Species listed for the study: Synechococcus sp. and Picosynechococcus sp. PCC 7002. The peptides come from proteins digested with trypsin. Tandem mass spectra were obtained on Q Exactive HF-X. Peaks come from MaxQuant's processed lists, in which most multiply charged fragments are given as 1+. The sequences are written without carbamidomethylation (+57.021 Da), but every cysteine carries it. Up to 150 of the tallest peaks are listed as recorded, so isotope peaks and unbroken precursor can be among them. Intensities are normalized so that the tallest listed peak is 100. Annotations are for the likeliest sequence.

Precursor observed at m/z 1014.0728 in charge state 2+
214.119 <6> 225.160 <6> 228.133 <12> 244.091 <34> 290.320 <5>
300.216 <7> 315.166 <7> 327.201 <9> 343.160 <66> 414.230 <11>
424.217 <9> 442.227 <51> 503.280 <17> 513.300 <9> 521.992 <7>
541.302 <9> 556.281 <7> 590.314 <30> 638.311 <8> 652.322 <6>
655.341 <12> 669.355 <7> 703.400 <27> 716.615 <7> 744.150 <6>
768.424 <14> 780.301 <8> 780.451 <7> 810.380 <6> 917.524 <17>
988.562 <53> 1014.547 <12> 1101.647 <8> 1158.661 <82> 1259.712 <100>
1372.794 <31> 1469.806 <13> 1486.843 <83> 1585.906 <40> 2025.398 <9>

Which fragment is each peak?
1259.712: y13, 1486.843: y15, 1158.661: y12, 343.160: internal VDGA, 988.562: y10, 442.227: b5, 1585.906: y16, 244.091: internal DGA, 1372.794: y14, 590.314: y6, 703.400: y7, 917.524: y9, 503.280: y5, 768.424: b8, 1469.806: y15-NH3, 655.341: b7, 228.133: internal NL, 414.230: a5, 513.300: a6, 424.217: b5-H2O, 327.201: internal VNL, 541.302: b6, 1101.647: y11, 638.311: b7-NH3, 214.119: internal VN

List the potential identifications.
VVDGAVNLTGIATLLSGEGLK [0.99]

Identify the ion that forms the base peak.
At m/z 1259.712 the ion is y13, which denotes the last 13 residues (TGIATLLSGEGLK), charge 1+.

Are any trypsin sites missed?
It has none.

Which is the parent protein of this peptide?
NAD(P)H-quinone oxidoreductase chain 5 (ndhF, P31971, Picosynechococcus sp.), residues 616 to 636.